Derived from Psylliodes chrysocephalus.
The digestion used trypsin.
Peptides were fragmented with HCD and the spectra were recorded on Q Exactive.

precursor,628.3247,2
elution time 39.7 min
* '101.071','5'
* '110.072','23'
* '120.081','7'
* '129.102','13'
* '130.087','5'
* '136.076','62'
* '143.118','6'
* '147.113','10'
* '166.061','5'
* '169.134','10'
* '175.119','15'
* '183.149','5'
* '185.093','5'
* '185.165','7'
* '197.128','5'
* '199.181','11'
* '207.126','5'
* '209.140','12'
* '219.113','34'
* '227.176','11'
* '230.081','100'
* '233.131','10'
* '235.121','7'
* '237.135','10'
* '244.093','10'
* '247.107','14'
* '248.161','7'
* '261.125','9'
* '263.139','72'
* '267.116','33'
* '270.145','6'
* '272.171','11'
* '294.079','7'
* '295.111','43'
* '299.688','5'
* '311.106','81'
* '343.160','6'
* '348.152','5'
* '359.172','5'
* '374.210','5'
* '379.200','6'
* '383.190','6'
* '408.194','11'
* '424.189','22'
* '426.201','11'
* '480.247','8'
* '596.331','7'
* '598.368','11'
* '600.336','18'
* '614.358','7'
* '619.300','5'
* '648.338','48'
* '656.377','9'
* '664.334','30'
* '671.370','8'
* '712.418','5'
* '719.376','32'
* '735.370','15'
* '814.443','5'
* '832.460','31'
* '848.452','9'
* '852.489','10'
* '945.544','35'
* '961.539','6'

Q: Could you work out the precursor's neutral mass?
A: 1254.635 Da, where the mass equals 2 times (m/z − 1.00728).

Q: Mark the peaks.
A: {"147.113": "y1", "248.161": "y2", "379.200": "y3", "480.247": "y4", "648.338": "y6", "719.376": "y7", "832.460": "y8", "945.544": "y9", "311.106": "b2", "424.189": "b3", "129.102": "y1-H2O", "130.087": "y1-NH3", "814.443": "y8-H2O", "247.107": "b2-CH4SO", "270.145": "internal-PAT", "374.210": "internal-M[+15.9949]IL", "136.076": "immonium Y"}

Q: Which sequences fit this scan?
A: YM[+15.9949]ILAPATMTK (prob. 99%)

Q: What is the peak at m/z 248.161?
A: The ion y2 accounts for m/z 248.161: the last 2 residues (TK), charge 1+.